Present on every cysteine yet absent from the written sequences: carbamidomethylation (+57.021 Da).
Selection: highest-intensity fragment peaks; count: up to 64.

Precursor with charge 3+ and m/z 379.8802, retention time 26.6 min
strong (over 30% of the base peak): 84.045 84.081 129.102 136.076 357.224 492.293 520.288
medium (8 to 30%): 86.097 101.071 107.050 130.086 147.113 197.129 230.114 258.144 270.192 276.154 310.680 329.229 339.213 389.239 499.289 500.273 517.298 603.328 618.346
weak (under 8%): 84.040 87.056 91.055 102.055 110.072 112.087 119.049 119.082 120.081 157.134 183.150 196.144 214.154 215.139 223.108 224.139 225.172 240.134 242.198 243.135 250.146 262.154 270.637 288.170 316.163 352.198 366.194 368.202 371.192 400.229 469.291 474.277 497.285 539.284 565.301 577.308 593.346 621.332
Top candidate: RLSYTQLEK
Estimated confidence: 0.99
Monoisotopic mass: 1136.6190 Da
Precursor mass error: -0.2 ppm
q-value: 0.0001
Protein: Beta sliding clamp (dnaN, O25242)
Location: 177-185
Fragment annotation: {"147.11": "y(1) +K", "276.15": "y(2) +E", "389.24": "y(3) +L", "517.30": "y(4) +Q", "618.35": "y(5) +T", "270.19": "b(2) +RL", "357.22": "b(3) +S", "520.29": "b(4) +Y", "621.33": "b(5) +T", "129.10": "y(1)-H2O", "130.09": "y(1)-NH3", "258.14": "y(2)-H2O", "499.29": "y(4)-H2O", "500.27": "y(4)-NH3", "250.15": "y(4)-H2O++", "339.21": "b(3)-H2O", "603.33": "b(5)-H2O", "366.19": "b(6)-H2O++", "242.20": "a(2)", "329.23": "a(3)", "492.29": "a(4)", "215.14": "internal LE-CO", "230.11": "internal TQ", "243.14": "internal LE", "371.19": "internal QLE", "84.05": "imm E-H2O", "84.08": "imm K-NH3", "86.10": "imm L/I", "101.07": "imm Q", "102.06": "imm E", "112.09": "imm R-NH3", "136.08": "imm Y"}

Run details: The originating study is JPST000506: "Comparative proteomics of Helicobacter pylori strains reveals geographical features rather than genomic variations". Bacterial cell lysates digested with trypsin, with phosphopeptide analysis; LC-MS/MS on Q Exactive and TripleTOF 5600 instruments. Experimental condition: organism: Helicobacter pylori. The protease here was trypsin.